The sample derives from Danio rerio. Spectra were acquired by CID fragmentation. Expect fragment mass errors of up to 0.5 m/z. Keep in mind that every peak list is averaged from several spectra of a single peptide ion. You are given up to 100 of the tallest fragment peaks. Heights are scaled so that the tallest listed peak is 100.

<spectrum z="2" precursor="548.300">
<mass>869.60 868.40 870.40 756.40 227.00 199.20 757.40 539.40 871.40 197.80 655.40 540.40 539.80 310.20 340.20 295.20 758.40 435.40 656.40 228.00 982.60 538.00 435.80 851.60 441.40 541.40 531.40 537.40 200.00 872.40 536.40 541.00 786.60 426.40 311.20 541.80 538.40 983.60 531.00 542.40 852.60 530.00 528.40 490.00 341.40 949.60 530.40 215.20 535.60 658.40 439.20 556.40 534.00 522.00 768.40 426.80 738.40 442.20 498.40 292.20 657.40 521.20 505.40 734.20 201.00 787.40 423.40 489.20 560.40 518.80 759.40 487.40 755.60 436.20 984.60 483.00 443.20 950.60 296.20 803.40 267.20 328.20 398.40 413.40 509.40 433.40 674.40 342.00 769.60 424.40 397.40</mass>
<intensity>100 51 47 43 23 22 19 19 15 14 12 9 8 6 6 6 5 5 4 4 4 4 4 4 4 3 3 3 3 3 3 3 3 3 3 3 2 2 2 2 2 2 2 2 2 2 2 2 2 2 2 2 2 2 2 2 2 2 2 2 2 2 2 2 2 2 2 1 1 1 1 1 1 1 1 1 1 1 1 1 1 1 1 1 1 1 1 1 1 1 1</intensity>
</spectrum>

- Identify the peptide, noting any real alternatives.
  ILITDTEYK
Probability: 0.99

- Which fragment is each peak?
  199.20 (a2), 227.00 (b2), 310.20 (y2), 340.20 (b3), 435.40 (y7^2+), 441.40 (b4), 528.40 (a5), 539.40 (p-H2O^2+), 655.40 (y5), 656.40 (y5 isotope), 756.40 (y6), 757.40 (y6 isotope), 786.60 (b7), 787.40 (b7 isotope), 851.60 (y7-H2O), 869.60 (y7), 870.40 (y7 isotope), 982.60 (y8), 983.60 (y8 isotope)

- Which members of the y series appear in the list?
  y2, y5, y6, y7 and y8.

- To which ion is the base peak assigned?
  m/z 869.60 is labelled y7, which refers to the last 7 residues (ITDTEYK), charge 1+.